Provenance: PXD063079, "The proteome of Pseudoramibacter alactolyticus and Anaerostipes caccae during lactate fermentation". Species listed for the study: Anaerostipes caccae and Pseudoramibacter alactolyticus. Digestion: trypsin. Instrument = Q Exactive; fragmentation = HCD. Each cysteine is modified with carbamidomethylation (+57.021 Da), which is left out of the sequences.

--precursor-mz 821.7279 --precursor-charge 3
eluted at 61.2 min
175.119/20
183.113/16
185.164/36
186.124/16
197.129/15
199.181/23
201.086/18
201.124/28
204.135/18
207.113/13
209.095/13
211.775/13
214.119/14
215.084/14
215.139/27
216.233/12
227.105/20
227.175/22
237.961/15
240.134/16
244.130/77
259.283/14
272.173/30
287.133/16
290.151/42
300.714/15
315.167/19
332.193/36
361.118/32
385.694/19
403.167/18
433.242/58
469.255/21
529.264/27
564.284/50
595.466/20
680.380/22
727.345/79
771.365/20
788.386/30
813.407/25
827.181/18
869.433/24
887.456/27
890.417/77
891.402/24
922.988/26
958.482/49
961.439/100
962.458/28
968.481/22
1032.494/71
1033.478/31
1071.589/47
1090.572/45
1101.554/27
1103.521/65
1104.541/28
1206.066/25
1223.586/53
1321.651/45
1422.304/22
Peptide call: DKDAVSATVALCEAAAYYMTQGK [secure, 99%]
Chemical formula: C105H167N27O37S2
Monoisotopic mass: 2462.1458 Da
Intensity explained: 56%
Bonds covered: 15 of 22
Protein match: Phosphoglucomutase (ANACAC_02851, B0MH89)
Residues whose order the peaks leave open: D1-K2, D3-V5, S6-T8, C12-E13, G22-K23
Marked peaks:
204.14 y2
332.19 y3
433.24 y4
564.28 y5
727.35 y6
890.42 y7
961.44 y8
1032.49 y9
1103.52 y10
244.13 b2
529.26 b5
788.39 b8
887.46 b9
958.48 b10
1071.59 b11
186.12 y2-H2O
315.17 y3-NH3
227.11 b2-NH3
771.37 b8-NH3
385.69 b8-H2O^2
869.43 b9-H2O
183.11 int(TV-H2O)
201.09 int(EA)
201.12 int(TV)
214.12 int(AAA)
361.12 int(CEA)
403.17 int(LCE)